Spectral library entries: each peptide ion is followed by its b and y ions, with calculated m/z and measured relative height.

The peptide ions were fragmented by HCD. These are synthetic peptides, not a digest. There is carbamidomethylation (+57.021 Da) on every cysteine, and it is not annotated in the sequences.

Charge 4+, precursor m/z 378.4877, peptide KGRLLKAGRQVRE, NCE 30
(342.225, 19%) "b3", (344.198, 1%) "y5²⁺", (372.709, 3%) "y6²⁺", (403.230, 1%) "y3", (408.228, 21%) "y7²⁺", (442.609, 2%) "y11³⁺",
(461.616, 100%) "y12³⁺", (472.275, 18%) "y8²⁺", (528.817, 3%) "y9²⁺", (531.289, 2%) "y4", (568.393, 4%) "b5", (585.359, 4%) "y10²⁺"

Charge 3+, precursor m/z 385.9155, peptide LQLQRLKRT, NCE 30
(120.066, 5%) "y1", (242.150, 9%) "b2", (276.167, 2%) "y2", (337.227, 2%) "y5²⁺", (401.256, 9%) "y6²⁺", (404.262, 2%) "y3",
(457.798, 100%) "y7²⁺", (517.346, 2%) "y4", (521.828, 92%) "y8²⁺"

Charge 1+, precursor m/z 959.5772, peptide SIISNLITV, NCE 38
(201.123, 100%) "b2", (219.134, 11%) "y2", (314.207, 42%) "b3", (401.239, 10%) "b4", (515.282, 13%) "b5", (628.366, 30%) "b6"

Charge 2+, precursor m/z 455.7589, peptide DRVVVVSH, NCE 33
(156.077, 100%) "y1", (243.109, 39%) "y2", (272.135, 3%) "b2", (342.177, 5%) "y3", (371.204, 2%) "b3", (398.245, 13%) "y7²⁺",
(441.246, 2%) "y4", (470.272, 6%) "b4", (540.314, 1%) "y5", (569.341, 18%) "b5", (668.409, 18%) "b6", (755.441, 19%) "b7"

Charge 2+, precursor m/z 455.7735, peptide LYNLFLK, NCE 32
(147.113, 27%) "y1", (260.197, 43%) "y2", (277.155, 16%) "b2", (391.198, 45%) "b3", (399.231, 1%) "y6²⁺", (407.265, 49%) "y3",
(504.282, 4%) "b4", (520.349, 21%) "y4", (634.392, 100%) "y5", (651.350, 4%) "b5", (797.456, 79%) "y6"

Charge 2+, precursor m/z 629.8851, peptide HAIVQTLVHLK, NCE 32
(147.113, 4%) "y1", (209.103, 100%) "b2", (260.197, 13%) "y2", (322.187, 28%) "b3", (382.227, 2%) "b7²⁺", (397.256, 31%) "y3",
(421.256, 11%) "b4", (431.761, 1%) "b8²⁺", (469.295, 1%) "y8²⁺", (496.324, 9%) "y4", (500.290, 42%) "b9²⁺", (549.314, 5%) "b5",
(556.832, 10%) "b10²⁺", (561.356, 2%) "y10²⁺", (609.408, 4%) "y5", (650.362, 4%) "b6", (710.456, 7%) "y6", (763.446, 9%) "b7",
(838.515, 9%) "y7", (862.515, 21%) "b8", (937.583, 22%) "y8", (999.573, 3%) "b9", (1050.667, 32%) "y9", (1121.704, 15%) "y10"

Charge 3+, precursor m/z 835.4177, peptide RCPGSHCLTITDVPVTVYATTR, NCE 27
(175.119, 7%) "y1", (428.171, 15%) "b7²⁺", (484.713, 16%) "b8²⁺", (504.280, 15%) "y9²⁺", (535.237, 26%) "b9²⁺", (558.245, 6%) "b5",
(591.779, 10%) "b10²⁺", (611.315, 5%) "y5", (642.303, 11%) "b11²⁺", (695.304, 8%) "b6", (699.816, 79%) "b12²⁺", (710.383, 6%) "y6",
(749.350, 30%) "b13²⁺", (811.431, 17%) "y7", (910.499, 9%) "y8", (1007.552, 100%) "y9", (1106.620, 11%) "y10", (1221.647, 11%) "y11",
(1322.695, 24%) "y12", (1398.625, 7%) "b12", (1435.779, 7%) "y13", (1536.827, 7%) "y14"

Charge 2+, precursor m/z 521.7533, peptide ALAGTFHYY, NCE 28
(182.081, 4%) "y1", (185.128, 66%) "b2", (256.166, 8%) "b3", (345.145, 3%) "y2", (365.663, 1%) "y5²⁺", (429.693, 2%) "y7²⁺",
(482.203, 18%) "y3", (486.235, 9%) "y8²⁺", (629.272, 7%) "y4", (698.362, 1%) "b7", (730.320, 6%) "y5", (787.341, 36%) "y6",
(858.378, 100%) "y7", (971.462, 2%) "y8"

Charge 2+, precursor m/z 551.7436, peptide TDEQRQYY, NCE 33
(182.081, 86%) "y1", (217.082, 72%) "b2", (345.145, 19%) "y2", (346.124, 7%) "b3", (379.675, 13%) "b6²⁺", (629.304, 43%) "y4",
(630.284, 47%) "b5", (757.363, 61%) "y5", (758.343, 78%) "b6", (886.405, 100%) "y6", (921.406, 39%) "b7", (1001.432, 56%) "y7"

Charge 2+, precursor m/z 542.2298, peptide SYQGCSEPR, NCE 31
(175.119, 2%) "y1", (251.103, 16%) "b2", (272.172, 33%) "y2", (324.642, 3%) "y5²⁺", (379.161, 5%) "b3", (401.214, 6%) "y3",
(417.182, 8%) "y7²⁺", (436.183, 2%) "b4", (488.246, 17%) "y4", (498.714, 2%) "y8²⁺", (648.277, 14%) "y5", (705.298, 100%) "y6",
(833.357, 62%) "y7"

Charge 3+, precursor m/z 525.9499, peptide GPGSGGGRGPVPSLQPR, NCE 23
(155.081, 14%) "b2", (212.103, 9%) "b3", (299.135, 12%) "b4", (349.203, 28%) "y6²⁺", (356.156, 2%) "b5", (440.225, 28%) "b11²⁺",
(488.752, 2%) "b12²⁺", (582.336, 5%) "y11²⁺", (600.346, 2%) "y5", (610.847, 19%) "y12²⁺", (639.357, 72%) "y13²⁺", (682.873, 30%) "y14²⁺",
(697.399, 28%) "y6", (711.384, 100%) "y15²⁺", (879.443, 12%) "b11"

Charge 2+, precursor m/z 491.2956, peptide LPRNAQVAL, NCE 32
(132.102, 26%) "y1", (203.139, 32%) "y2", (276.666, 2%) "b5²⁺", (302.207, 2%) "y3", (340.696, 42%) "b6²⁺", (367.245, 2%) "b3",
(390.230, 8%) "b7²⁺", (425.748, 1%) "b8²⁺", (481.288, 2%) "b4", (552.325, 10%) "b5", (680.384, 100%) "b6", (771.447, 2%) "y7",
(779.452, 42%) "b7", (850.489, 18%) "b8"